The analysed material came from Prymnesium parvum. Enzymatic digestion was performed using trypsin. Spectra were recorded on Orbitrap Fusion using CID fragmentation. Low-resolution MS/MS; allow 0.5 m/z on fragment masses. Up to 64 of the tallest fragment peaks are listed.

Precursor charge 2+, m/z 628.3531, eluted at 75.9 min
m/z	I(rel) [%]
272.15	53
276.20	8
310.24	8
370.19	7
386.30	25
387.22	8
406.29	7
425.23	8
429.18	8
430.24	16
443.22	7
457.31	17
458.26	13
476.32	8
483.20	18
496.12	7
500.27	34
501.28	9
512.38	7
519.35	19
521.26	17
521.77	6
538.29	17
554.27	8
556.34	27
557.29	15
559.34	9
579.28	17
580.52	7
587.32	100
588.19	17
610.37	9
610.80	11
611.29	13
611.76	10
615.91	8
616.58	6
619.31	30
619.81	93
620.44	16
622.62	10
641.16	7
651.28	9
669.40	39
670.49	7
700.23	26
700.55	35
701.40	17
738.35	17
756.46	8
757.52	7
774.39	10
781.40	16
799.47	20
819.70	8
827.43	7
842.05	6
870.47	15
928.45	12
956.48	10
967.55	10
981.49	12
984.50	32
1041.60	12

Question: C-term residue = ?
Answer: Arginine [R].

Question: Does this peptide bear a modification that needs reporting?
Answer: No, none to report.

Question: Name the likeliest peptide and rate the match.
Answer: ITLEVLSNNPR 0.99

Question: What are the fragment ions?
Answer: 272.15 y2, 386.30 y3, 500.27 y4, 587.32 y5, 700.55 y6, 799.47 y7, 928.45 y8, 1041.60 y9, 521.26 y9^2+, 457.31 b4, 556.34 b5, 669.40 b6, 756.46 b7, 870.47 b8, 984.50 b9, 483.20 y4-17, 781.40 y7-18, 512.38 y9-18^2+, 310.24 b3-18, 538.29 b5-18, 738.35 b7-18, 967.55 b9-17, 619.31 precursor-18^2+, 387.22 y3 isotope, 501.28 y4 isotope, 588.19 y5 isotope, 670.49 b6 isotope, 701.40 y6 isotope